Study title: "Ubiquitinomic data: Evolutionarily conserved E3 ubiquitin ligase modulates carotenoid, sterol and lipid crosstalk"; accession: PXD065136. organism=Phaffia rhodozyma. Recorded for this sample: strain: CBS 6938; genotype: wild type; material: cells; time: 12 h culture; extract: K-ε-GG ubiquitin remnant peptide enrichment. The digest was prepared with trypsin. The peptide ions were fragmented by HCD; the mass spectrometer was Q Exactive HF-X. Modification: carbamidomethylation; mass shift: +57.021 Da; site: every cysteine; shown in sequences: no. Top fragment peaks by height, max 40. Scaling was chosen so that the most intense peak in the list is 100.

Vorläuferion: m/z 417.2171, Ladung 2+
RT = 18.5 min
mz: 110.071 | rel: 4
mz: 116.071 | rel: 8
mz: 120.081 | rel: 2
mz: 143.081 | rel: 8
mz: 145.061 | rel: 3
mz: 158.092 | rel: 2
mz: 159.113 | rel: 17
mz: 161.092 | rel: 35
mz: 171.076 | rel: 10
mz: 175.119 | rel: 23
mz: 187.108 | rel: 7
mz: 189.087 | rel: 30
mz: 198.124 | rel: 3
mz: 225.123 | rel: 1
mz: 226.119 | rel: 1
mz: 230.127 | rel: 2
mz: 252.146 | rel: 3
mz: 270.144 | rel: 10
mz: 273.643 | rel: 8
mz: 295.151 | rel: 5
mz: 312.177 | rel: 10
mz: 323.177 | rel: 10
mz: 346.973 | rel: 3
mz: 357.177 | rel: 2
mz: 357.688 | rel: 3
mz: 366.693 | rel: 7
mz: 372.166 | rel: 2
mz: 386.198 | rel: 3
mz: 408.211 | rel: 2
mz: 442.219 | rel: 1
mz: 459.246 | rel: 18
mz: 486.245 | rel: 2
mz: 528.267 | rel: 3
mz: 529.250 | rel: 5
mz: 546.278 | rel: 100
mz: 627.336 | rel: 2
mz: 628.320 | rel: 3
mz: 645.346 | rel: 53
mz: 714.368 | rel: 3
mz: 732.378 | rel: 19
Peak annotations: 175.119 is y1 | 312.177 is y2 | 459.246 is y3 | 546.278 is y4 | 273.643 is y4++ | 645.346 is y5 | 323.177 is y5++ | 732.378 is y6 | 366.693 is y6++ | 189.087 is b2 | 158.092 is y1-NH3 | 295.151 is y2-NH3 | 442.219 is y3-NH3 | 528.267 is y4-H2O | 529.250 is y4-NH3 | 627.336 is y5-H2O | 628.320 is y5-NH3 | 714.368 is y6-H2O | 357.688 is y6-H2O++ | 171.076 is b2-H2O | 270.144 is b3-H2O | 357.177 is b4-H2O | 161.092 is a2 | 408.211 is prec-H2O++ | 159.113 is int(SV-CO) | 187.108 is int(SV) | 372.166 is int(SFH) | 110.071 is immonium H | 120.081 is immonium F
Putative peptide: TSVSFHR
ID confidence: 0.99
Molecular formula: C36H56N12O11; Share of listed intensity explained: 92%; Backbone bonds with an ion: 6 of 6; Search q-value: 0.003; Protein match: 60s ribosomal protein l25 (A0A0F7SFU4); Protein's organism: Phaffia rhodozyma; Neutral mass: 832.420 Da; Residues whose order the peaks leave open: none